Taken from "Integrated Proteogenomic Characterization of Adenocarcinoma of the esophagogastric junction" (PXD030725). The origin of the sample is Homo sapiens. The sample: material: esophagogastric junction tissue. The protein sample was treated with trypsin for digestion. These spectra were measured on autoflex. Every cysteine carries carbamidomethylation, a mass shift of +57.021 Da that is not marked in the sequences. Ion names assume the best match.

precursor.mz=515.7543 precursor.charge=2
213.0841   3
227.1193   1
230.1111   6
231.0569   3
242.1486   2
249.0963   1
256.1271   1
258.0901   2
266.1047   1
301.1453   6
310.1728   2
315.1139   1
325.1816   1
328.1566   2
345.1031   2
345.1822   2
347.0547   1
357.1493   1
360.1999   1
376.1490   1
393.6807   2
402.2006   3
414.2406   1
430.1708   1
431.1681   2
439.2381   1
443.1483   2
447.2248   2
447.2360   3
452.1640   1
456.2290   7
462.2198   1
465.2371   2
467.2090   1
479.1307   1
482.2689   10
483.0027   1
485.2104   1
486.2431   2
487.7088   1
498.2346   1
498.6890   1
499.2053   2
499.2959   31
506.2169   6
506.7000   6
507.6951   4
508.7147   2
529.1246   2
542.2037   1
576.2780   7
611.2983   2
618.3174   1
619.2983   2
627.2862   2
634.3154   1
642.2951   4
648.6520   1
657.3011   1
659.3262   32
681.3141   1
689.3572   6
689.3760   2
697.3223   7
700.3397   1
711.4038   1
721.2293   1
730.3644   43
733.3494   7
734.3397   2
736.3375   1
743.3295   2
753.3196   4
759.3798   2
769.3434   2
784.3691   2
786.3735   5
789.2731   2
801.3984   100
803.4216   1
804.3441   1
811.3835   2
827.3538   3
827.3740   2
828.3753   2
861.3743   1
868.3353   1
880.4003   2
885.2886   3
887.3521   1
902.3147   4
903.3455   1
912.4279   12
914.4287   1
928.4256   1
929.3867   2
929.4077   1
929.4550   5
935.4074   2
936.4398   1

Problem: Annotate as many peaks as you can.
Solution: 213.0841 b2-NH3, 230.1111 b2, 258.0901 int CP, 301.1453 b3, 431.1681 int QAAC, 465.2371 y8++, 482.2689 y4-NH3, 499.2959 y4, 642.2951 y5-NH3, 659.3262 y5, 730.3644 y6, 784.3691 y7-NH3, 801.3984 y7, 912.4279 y8-NH3, 929.4550 y8

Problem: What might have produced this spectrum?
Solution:
1. TQAACPNIR [almost certain]